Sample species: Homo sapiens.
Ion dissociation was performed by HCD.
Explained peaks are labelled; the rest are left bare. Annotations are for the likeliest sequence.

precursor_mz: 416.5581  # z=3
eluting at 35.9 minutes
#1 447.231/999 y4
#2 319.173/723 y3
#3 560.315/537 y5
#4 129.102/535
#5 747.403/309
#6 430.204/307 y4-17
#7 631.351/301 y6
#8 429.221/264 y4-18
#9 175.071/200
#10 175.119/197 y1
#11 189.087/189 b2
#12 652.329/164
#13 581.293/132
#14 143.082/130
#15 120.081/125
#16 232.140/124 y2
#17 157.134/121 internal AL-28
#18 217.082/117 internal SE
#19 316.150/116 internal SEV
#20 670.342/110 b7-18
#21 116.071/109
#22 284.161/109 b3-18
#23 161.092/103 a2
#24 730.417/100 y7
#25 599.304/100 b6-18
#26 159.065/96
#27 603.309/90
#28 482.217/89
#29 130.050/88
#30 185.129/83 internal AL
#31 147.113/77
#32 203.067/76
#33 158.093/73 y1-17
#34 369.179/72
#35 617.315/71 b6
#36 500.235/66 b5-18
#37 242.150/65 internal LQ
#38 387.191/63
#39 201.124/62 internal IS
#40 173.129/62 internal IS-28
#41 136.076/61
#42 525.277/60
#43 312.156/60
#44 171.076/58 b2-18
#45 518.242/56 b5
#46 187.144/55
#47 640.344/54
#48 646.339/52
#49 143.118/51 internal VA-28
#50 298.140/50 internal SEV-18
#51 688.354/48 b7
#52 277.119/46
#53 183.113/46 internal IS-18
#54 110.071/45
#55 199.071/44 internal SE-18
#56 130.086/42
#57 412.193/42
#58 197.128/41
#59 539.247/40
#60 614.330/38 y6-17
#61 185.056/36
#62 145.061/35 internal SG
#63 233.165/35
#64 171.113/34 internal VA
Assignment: STISEVALQSGR, probability 0.99
Explained intensity: 64%; Backbone bonds with an ion: 8 of 11